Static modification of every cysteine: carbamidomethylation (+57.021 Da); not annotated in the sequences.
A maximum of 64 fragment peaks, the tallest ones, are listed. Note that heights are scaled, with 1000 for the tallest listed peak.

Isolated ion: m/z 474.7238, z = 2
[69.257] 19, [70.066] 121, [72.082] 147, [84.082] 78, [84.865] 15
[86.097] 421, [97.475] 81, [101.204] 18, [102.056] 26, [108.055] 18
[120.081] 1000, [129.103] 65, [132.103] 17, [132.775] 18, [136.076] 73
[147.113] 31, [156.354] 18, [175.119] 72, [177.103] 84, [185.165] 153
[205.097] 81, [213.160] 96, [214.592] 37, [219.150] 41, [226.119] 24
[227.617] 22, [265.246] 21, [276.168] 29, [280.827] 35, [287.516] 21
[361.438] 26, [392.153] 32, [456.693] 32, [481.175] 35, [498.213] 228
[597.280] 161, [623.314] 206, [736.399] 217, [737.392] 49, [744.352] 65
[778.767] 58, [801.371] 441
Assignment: FGFVCYR
ID confidence: secure, 99%
Molecular formula: C45H61N11O10S
Calculated mass: 947.4324 Da
Precursor mass error: +0.7 ppm
Bonds covered: 5 of 6
Neutral mass: 947.433 Da
Order taken from the database: C5-Y6
Fragment assignments: 120.081 Imm-F, 801.371 y6, 498.213 y3, 597.280 y4, 72.082 Imm-V, 177.103 a2, 205.097 b2, 136.076 Imm-Y, 175.119 y1, 744.352 y5

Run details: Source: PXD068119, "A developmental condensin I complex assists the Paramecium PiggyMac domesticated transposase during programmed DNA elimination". Species sampled: Paramecium tetraurelia. Enzyme: trypsin. Acquisition was done on timsTOF Pro 2.